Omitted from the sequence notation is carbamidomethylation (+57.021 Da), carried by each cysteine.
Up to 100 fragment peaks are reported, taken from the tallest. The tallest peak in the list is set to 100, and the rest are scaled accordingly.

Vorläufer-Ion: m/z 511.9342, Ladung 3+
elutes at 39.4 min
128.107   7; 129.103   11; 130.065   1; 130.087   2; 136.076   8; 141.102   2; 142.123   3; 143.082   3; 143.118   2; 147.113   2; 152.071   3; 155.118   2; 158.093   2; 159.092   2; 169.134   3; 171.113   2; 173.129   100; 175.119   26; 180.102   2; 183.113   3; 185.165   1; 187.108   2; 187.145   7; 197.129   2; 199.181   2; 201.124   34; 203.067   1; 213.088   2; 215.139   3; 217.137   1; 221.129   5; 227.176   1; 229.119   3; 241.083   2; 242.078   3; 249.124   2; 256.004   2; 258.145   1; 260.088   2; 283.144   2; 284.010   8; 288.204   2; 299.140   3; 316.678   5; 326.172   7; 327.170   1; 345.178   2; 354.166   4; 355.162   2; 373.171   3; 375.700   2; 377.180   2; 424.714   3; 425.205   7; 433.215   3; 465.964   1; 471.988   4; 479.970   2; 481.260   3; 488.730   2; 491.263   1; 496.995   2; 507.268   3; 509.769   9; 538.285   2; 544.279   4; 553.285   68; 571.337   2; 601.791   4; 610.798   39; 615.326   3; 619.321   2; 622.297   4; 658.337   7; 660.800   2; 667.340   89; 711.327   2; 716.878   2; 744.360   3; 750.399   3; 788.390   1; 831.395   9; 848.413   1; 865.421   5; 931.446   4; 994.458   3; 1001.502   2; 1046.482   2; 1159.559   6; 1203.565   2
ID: TVLDSGISEVRSDR (0.99)
PTMs: none
Theoretical neutral mass: 1532.7794 Da
Mass error: +0.9 ppm
Share of listed intensity explained: 71%
Bonds covered: 10 of 13
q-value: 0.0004
Source protein: Alpha-crystallin A chain (CRYAA, P02489)
Organism: Homo sapiens
Neutral mass: 1532.781 Da
Order not shown by the fragments: S8-E9, V10-R11, S12-D13
Fragment assignments:
- internal GI-CO, 143.118
- y1-NH3, 158.093
- internal GI, 171.113
- a2, 173.129
- y1, 175.119
- b2-H2O, 183.113
- b2, 201.124
- internal DS, 203.067
- internal LD, 229.119
- internal DSG-H2O, 242.078
- internal SGI, 258.145
- internal DSG, 260.088
- y5++, 316.678
- internal SGIS, 345.178
- internal LDSG, 373.171
- y3, 377.180
- y7++, 424.714
- y8++, 481.260
- y9++, 509.769
- y10-H2O++, 544.279
- y10++, 553.285
- y11-H2O++, 601.791
- y11++, 610.798
- y5-NH3, 615.326
- y12-H2O++, 658.337
- y12++, 667.340
- y13++, 716.878
- y6-NH3, 744.360
- y7-NH3, 831.395
- y11-NH3, 1203.565

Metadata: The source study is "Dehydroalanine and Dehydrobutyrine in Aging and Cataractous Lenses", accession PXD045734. Source organism: Homo sapiens. Sample conditions: material: lens fiber cells; extract: urea-insoluble fraction; lens region: cortex. Digest: trypsin. The fragmentation method was HCD, and the measurements were made on Q Exactive.